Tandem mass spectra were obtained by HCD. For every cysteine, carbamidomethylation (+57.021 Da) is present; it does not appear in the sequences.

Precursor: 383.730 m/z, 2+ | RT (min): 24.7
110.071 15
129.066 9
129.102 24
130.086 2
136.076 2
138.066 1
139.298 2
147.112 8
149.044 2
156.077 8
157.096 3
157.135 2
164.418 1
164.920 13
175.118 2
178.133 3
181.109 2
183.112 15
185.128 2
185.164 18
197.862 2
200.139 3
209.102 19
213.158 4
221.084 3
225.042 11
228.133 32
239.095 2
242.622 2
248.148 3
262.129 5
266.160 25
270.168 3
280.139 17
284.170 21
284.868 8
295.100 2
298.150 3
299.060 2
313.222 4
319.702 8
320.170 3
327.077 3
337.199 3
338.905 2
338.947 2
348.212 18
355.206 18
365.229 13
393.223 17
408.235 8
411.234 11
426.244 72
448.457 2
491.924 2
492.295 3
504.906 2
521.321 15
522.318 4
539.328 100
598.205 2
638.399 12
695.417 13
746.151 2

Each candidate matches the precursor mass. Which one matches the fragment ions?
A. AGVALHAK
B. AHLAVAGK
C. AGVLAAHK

The answer is C, AGVLAAHK. The counts of b and y ions that match are 10 for A, 6 for B and 12 for C.

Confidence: firm
Matched peaks: 110.071 imm(H), 129.066 b2, 129.102 y1-H2O, 130.086 y1-NH3, 147.112 y1, 157.096 internal GV, 157.135 internal LA-CO, 181.109 internal AH-CO, 185.128 internal LA, 185.164 internal VL-CO, 200.139 a3, 209.102 internal AH, 213.158 internal VL, 228.133 b3, 266.160 y2-H2O, 270.168 y5++, 280.139 internal AAH, 284.170 y2, 319.702 y6++, 337.199 y3-H2O, 348.212 y7++, 355.206 y3, 393.223 internal LAAH, 408.235 y4-H2O, 426.244 y4, 539.328 y5, 638.399 y6, 695.417 y7